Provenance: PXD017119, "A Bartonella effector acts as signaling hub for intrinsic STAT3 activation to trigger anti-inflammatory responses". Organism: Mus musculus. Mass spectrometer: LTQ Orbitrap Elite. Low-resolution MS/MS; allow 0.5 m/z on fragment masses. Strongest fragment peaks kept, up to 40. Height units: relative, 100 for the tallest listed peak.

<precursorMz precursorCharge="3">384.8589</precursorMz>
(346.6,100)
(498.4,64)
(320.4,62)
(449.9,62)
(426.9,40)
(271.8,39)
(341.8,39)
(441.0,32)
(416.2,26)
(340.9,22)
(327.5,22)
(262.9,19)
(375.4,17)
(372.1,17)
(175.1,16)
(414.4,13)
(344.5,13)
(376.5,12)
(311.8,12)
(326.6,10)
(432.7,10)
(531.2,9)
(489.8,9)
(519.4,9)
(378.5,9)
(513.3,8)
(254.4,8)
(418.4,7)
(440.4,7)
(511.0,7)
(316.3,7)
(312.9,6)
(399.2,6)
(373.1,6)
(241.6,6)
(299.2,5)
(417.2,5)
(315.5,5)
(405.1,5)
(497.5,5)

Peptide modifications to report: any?
Yes, specifically phosphorylation on S4.

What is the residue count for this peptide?
Number of residues: 9.

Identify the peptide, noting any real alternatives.
RAAS(+79.97)RDQLR
Confidence: 0.99
Could also be: none close

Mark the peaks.
175.1 y1
416.2 y3
531.2 y4
344.5 y5++
299.2 b3
311.8 b5++
399.2 y3-NH3
414.4 y7-H3PO4++
449.9 y8-H3PO4++
262.9 b5-H3PO4++
320.4 b6-H3PO4++
441.0 b8-H3PO4++
489.8 b8++ or y8-H2O++
417.2 y3 isotope

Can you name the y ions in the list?
y1, y3, y4 and y5.

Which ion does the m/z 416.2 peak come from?
At m/z 416.2 the ion is y3, which denotes the last 3 residues (QLR), charge 1+.